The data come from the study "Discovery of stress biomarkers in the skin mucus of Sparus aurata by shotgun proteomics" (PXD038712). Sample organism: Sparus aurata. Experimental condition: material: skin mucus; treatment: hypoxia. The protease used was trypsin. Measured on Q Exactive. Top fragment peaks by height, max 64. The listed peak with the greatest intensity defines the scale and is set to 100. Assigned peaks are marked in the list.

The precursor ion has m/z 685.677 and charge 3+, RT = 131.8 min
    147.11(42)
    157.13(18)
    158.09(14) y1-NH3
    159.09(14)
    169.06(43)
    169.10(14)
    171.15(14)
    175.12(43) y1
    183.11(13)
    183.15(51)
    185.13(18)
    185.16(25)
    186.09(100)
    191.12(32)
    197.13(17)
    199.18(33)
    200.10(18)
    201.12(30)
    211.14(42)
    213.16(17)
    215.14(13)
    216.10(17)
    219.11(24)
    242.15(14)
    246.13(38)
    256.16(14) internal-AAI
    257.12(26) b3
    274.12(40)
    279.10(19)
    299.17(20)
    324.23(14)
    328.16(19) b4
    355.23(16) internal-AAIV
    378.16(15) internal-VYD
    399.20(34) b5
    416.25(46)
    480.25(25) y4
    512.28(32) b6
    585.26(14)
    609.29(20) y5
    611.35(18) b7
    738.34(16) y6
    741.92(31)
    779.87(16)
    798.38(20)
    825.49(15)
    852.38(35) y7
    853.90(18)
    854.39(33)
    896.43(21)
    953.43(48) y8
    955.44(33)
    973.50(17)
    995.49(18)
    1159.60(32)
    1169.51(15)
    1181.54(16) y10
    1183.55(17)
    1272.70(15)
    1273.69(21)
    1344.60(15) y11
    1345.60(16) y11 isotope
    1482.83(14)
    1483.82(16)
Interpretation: GAQAAIVVYDITNEESFAR with an M+1 precursor
Posterior probability: 90%
Lower-ranked matches: none in contention
Modifications: none; Formula: C90H140N24O31; Calculated mass: 2053.0116 Da; Explained intensity: 27%; Precursor neutral mass: 2054.009 Da (M+1 peak)